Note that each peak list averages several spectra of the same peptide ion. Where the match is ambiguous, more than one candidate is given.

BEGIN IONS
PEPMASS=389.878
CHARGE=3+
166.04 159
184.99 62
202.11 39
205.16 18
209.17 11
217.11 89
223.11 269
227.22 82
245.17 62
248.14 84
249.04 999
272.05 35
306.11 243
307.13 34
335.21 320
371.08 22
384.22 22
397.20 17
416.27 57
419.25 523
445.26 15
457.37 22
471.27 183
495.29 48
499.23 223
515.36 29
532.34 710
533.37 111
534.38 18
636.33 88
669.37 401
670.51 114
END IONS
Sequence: Q(-17.03)HIHHLIMR
Match confidence: 99%
Calculated monoisotopic mass: 1166.6131 Da
Protein: Undecaprenyl-phosphate alpha-N-acetylglucosaminyl 1-phosphate transferase (wecA, P0AC78)
Organism: Escherichia coli
Marked peaks: {"249.04": "b2", "306.11": "y2", "335.21": "y5²⁺", "419.25": "y3", "471.27": "a4", "499.23": "b4", "515.36": "y4-NH3", "532.34": "y4", "533.37": "y4 M+1", "636.33": "b5", "669.37": "y5", "670.51": "y5 M+1"}

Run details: The sample originates from Escherichia coli. The technique used to fragment the peptides was HCD. Expect fragment mass errors of up to 0.5 m/z.